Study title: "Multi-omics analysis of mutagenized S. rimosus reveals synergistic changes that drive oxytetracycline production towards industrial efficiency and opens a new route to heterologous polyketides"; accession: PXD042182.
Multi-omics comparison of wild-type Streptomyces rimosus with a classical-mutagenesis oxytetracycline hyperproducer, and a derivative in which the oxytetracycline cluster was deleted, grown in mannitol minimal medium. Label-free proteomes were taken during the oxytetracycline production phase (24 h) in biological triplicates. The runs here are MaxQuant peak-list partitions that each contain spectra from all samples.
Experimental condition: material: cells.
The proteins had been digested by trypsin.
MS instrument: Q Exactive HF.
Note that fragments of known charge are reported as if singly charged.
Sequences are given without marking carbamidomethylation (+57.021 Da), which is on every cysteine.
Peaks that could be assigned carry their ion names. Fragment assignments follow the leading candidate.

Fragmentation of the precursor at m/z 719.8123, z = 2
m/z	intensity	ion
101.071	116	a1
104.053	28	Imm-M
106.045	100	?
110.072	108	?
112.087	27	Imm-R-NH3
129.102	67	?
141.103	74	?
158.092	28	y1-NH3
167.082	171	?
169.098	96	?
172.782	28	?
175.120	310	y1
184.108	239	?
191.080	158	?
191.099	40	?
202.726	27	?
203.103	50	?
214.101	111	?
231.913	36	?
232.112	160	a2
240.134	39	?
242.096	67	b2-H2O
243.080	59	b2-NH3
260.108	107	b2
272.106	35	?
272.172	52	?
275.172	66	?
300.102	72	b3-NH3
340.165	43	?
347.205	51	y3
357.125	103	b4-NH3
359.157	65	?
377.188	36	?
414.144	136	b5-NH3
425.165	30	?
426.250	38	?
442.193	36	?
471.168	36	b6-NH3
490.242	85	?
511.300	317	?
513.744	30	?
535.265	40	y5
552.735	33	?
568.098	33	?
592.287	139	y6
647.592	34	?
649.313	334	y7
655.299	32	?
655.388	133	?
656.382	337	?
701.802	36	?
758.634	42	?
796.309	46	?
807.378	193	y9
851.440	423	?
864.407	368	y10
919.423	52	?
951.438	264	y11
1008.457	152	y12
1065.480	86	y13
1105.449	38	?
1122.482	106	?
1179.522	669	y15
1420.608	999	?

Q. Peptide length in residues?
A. 17 residues in total.

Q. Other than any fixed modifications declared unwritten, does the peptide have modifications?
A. None to report.

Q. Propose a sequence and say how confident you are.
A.
  QMGGGGSGSAGGGMATR: 99%